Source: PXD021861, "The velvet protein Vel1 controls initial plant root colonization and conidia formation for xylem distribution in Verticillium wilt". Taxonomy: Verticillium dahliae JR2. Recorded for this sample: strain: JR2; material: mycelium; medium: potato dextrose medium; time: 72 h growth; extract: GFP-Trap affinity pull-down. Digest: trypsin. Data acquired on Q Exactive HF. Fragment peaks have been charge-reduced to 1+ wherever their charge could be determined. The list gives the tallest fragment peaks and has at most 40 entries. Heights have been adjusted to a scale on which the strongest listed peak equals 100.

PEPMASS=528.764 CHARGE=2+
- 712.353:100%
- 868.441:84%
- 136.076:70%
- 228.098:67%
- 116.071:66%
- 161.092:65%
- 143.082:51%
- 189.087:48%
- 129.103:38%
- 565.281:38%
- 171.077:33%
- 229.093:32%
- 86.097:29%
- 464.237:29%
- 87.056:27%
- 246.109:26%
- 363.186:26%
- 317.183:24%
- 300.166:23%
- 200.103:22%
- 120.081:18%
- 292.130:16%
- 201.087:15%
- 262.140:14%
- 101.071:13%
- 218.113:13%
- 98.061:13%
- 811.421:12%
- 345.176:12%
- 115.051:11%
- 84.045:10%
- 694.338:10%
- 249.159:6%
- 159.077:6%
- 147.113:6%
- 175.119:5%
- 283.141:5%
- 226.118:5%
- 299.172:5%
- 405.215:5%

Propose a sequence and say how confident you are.
STGVFTTTDK, 0.99

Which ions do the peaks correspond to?
120.081,imm F
129.103,y(1)-H2O
147.113,y(1)
159.077,internal TG
161.092,a(2)
171.077,b(2)-H2O
189.087,b(2)
218.113,a(3)
228.098,b(3)-H2O
246.109,b(3)
262.140,y(2)
283.141,y(5)²⁺
317.183,a(4)
345.176,b(4)
363.186,y(3)
405.215,internal TGVF
464.237,y(4)
565.281,y(5)
694.338,b(7)
712.353,y(6)
811.421,y(7)
868.441,y(8)

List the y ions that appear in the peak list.
y1, y2, y3, y4, y5, y6, y7 and y8.